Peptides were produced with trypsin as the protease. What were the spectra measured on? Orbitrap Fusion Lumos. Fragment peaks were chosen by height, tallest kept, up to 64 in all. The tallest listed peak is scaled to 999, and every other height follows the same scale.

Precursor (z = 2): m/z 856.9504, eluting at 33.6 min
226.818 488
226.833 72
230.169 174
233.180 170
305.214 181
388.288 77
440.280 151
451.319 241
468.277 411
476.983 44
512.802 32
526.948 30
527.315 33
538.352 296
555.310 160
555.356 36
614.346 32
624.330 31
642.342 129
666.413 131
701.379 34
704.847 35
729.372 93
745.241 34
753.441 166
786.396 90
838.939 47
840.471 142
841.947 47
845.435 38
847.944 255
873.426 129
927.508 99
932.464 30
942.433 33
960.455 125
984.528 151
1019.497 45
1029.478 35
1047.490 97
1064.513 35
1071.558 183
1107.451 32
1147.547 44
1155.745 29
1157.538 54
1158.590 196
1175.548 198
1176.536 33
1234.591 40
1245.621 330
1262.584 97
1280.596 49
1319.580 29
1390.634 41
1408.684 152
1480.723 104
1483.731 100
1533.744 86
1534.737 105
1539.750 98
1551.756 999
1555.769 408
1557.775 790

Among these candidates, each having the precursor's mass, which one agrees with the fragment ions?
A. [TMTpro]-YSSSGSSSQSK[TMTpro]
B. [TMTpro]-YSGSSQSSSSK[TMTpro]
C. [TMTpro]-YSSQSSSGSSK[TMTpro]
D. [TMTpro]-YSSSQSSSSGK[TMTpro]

The peptide is [TMTpro]-YSSSGSSSQSK[TMTpro] (A).

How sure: 0.99
Ion assignments: 305.214 = tag ion, 440.280 = a1+, 451.319 = y1+, 468.277 = b1+, 527.315 = a2+, 538.352 = y2+, 555.310 = b2+, 614.346 = a3+, 624.330 = b3-H2O+, 642.342 = b3+, 666.413 = y3+, 701.379 = a4+, 729.372 = b4+, 753.441 = y4+, 786.396 = b5+, 840.471 = y5+, 845.435 = a6+, 847.944 = prec-H2O++, 873.426 = b6+, 927.508 = y6+, 932.464 = a7+, 960.455 = b7+, 984.528 = y7+, 1019.497 = a8+, 1029.478 = b8-H2O+, 1047.490 = b8+, 1071.558 = y8+, 1147.547 = a9+, 1157.538 = b9-H2O+, 1158.590 = y9+, 1175.548 = b9+, 1234.591 = a10+, 1245.621 = y10+, 1262.584 = b10+